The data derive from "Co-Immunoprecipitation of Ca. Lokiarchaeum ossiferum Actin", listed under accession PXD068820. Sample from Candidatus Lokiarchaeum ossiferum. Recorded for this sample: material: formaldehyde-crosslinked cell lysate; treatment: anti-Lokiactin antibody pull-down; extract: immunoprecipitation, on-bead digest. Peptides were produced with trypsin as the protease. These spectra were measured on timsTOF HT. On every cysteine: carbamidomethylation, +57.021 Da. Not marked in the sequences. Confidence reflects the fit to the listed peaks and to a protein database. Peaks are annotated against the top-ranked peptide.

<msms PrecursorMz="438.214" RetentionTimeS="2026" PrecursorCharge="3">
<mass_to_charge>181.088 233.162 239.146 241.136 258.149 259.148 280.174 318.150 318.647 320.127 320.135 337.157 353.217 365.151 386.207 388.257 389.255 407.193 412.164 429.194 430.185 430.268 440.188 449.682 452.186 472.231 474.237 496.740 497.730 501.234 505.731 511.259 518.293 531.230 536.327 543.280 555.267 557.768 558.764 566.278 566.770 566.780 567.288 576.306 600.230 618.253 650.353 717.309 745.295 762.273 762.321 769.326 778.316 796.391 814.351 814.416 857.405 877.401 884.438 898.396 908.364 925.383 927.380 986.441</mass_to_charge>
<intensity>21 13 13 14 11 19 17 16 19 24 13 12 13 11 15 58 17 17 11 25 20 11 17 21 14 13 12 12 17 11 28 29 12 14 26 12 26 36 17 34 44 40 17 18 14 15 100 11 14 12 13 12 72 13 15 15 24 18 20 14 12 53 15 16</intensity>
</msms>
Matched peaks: 388.257 is y(3)+ | 650.353 is y(5)+ | 884.438 is y(7)+ | 511.259 is y(8)++ | 429.194 is b(3)+ | 778.316 is b(6)+ | 925.383 is b(7)+ | 258.149 is y(2)-NH3+ | 518.293 is y(4)-NH3+ | 796.391 is y(6)-NH3+ | 566.278 is y(9)-H2O++ | 566.770 is y(9)-NH3++ | 412.164 is b(3)-NH3+ | 908.364 is b(7)-NH3+ | 566.780 is y(9)-H2O++ 13C
Possible sequences:
- YQHAYDFLQK, 99%
PTMs: none | Explained intensity: 40% | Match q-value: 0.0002